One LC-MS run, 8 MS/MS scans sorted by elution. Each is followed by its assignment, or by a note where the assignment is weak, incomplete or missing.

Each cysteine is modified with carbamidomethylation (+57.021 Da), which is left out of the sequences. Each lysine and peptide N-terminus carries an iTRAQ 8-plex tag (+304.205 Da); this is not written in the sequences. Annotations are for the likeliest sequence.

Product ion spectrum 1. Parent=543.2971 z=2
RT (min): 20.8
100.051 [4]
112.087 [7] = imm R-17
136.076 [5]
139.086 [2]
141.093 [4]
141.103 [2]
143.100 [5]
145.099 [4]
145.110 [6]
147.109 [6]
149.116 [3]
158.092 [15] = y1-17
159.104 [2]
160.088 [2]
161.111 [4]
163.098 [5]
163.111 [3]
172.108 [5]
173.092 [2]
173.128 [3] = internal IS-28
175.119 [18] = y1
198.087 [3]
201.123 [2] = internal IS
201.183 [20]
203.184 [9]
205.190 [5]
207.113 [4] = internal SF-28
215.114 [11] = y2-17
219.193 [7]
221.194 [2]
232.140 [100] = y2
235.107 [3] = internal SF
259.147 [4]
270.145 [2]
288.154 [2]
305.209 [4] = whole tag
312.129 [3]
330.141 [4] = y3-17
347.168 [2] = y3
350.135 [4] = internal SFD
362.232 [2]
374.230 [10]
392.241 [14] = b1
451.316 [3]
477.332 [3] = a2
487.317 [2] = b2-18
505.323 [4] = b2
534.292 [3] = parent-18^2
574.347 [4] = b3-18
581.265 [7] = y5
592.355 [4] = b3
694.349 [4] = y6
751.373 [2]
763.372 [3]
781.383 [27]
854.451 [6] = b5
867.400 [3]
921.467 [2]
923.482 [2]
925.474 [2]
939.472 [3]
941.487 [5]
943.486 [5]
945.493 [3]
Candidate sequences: {"SISFDGR": "confident"}
Modified residues: only the fixed ones
Backbone bonds with an ion: 6 of 6
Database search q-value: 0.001

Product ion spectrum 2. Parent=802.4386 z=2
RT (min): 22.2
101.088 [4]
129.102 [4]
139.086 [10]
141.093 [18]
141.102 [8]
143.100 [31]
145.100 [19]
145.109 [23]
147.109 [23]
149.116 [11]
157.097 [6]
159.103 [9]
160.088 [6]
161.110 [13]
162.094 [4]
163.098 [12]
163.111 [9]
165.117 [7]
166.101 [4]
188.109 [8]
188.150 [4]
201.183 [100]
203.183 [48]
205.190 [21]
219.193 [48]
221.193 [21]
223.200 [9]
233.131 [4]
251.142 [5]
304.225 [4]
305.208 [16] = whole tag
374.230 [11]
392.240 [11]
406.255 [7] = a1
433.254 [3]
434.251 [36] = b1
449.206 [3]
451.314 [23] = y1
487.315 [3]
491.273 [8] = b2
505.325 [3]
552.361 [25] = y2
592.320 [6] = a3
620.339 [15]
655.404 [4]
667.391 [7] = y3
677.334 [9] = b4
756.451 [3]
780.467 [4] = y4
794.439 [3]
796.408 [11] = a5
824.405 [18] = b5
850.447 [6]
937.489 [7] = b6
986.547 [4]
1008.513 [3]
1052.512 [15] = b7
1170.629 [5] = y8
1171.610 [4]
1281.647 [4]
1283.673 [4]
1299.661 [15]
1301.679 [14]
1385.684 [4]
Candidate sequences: {"EGEGFIDTK": "confident"}
Modified residues: only the fixed ones
Backbone bonds with an ion: 7 of 8
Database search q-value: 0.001

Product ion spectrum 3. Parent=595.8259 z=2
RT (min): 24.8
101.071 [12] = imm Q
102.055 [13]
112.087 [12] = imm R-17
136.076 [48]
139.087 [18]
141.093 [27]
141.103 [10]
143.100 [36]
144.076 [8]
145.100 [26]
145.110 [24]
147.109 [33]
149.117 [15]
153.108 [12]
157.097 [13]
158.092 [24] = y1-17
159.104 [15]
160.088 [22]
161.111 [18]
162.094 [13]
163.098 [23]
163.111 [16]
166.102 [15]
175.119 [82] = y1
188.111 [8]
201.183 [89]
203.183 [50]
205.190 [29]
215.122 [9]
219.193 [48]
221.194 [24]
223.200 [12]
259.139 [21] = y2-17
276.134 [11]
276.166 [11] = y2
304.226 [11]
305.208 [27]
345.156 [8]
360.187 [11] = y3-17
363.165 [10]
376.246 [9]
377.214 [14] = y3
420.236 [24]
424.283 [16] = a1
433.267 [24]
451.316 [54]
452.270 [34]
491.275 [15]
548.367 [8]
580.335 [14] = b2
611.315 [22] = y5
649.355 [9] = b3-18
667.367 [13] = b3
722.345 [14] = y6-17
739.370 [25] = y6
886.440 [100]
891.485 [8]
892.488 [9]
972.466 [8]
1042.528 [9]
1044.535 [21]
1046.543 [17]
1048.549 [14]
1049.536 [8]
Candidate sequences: {"FQSFTTR": "confident"}
Modified residues: only the fixed ones
Backbone bonds with an ion: 6 of 6
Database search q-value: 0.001

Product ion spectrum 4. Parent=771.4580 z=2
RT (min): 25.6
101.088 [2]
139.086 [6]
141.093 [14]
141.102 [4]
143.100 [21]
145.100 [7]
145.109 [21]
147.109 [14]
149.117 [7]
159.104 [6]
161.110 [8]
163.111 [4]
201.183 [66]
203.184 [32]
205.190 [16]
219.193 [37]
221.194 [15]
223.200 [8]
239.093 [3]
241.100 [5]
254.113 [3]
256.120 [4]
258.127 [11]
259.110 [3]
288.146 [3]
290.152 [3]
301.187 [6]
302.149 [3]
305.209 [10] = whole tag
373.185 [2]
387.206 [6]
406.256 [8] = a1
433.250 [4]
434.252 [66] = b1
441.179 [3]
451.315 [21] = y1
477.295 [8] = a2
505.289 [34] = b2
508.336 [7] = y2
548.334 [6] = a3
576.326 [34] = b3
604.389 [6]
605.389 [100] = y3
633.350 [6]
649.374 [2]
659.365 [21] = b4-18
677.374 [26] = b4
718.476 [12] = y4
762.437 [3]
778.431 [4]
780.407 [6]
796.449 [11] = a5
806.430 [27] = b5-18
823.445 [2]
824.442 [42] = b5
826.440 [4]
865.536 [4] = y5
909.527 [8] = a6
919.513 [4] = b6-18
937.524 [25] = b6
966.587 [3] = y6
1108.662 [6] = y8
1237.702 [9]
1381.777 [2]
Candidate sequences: {"EAATFIPGK": "confident"}
Modified residues: only the fixed ones
Backbone bonds with an ion: 8 of 8
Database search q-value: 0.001

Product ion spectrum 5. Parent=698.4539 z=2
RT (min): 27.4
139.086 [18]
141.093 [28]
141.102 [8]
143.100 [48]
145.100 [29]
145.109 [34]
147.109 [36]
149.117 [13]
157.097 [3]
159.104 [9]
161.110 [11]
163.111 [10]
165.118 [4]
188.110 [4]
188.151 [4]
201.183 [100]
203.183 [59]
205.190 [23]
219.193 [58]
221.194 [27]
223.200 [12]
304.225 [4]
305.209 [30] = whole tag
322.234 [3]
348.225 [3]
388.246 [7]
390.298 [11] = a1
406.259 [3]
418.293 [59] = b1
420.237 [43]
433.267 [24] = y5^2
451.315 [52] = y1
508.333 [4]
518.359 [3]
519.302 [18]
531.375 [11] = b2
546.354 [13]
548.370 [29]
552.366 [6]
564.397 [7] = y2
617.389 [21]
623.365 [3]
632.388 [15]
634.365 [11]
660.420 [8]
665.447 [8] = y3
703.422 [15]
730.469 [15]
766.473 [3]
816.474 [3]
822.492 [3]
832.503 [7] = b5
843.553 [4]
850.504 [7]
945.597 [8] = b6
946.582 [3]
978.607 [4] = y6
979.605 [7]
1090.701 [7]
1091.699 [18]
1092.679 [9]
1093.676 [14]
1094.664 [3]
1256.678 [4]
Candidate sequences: {"LLAETLK": "doubtful", "IIETAIK": "doubtful"}
More than one peptide fits the precursor and some of the fragments.

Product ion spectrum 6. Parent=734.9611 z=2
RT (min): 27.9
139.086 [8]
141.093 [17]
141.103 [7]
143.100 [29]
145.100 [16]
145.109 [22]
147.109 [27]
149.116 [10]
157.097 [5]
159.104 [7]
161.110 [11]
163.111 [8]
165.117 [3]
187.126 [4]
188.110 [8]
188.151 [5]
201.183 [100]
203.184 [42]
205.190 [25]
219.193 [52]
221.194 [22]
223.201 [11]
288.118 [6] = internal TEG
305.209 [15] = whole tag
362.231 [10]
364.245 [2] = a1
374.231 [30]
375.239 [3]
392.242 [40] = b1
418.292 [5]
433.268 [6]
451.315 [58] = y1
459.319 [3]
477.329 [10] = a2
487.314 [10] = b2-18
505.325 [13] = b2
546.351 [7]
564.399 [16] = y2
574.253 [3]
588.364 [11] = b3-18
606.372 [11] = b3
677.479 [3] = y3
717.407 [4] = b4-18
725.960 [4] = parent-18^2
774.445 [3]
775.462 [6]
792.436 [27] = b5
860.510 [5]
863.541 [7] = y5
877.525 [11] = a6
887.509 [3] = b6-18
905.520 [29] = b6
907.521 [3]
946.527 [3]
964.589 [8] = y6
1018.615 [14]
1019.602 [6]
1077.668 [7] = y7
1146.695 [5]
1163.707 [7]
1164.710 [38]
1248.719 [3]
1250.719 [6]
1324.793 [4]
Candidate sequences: {"SLTEGLLK": "confident"}
Modified residues: only the fixed ones
Backbone bonds with an ion: 6 of 7
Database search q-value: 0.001

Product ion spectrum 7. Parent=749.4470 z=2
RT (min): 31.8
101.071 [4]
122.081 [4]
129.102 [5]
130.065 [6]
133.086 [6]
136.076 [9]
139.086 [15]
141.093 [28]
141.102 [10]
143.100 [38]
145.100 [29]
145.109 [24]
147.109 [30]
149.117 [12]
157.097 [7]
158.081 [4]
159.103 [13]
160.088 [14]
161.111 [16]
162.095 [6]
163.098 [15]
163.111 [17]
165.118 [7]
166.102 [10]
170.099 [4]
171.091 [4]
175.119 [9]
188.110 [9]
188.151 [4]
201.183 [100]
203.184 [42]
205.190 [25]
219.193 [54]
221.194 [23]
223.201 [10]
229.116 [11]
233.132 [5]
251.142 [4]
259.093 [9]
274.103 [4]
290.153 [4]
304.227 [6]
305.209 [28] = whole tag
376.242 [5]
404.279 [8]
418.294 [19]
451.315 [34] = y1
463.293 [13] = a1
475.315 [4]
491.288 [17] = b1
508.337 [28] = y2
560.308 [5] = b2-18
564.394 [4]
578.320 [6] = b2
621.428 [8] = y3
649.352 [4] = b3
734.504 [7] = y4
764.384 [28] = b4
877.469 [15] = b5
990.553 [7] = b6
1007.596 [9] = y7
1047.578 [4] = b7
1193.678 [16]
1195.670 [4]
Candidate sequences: {"WSADLLGK": "confident"}
Modified residues: only the fixed ones
Backbone bonds with an ion: 7 of 7
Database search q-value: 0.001

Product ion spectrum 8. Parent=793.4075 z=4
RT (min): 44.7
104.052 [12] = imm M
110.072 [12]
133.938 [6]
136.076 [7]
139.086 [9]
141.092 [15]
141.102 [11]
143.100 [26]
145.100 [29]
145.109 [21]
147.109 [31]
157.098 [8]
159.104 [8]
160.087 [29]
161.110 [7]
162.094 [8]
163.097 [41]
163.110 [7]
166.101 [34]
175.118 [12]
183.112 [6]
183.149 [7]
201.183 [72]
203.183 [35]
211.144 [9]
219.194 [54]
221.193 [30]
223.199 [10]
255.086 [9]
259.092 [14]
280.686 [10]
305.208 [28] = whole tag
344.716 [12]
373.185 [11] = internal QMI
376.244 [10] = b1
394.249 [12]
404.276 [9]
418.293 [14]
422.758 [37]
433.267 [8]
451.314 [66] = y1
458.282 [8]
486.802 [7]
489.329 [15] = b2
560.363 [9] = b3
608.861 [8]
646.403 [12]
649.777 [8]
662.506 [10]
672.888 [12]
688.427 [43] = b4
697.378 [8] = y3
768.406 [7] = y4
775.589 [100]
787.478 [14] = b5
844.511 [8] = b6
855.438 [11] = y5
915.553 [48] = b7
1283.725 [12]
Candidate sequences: {"AIAQVGAISAGNDDEVGQMIASAMDK": "fairly confident"}
Modified residues: only the fixed ones
Backbone bonds with an ion: 11 of 25
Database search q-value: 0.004

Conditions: Species sampled: Microcystis aeruginosa. Experimental condition: strain: FACHB-905; material: cells; medium: BG-11 with varied phosphorus; time: 7 days; mixed conditions: phosphorus 5.4 mg/L (2 replicates), 0.054 mg/L (3 replicates), 0 mg/L (3 replicates); fraction: SCX fraction 7. Peptides were generated by digestion with trypsin. MS instrument: Q Exactive HF | fragmentation: HCD.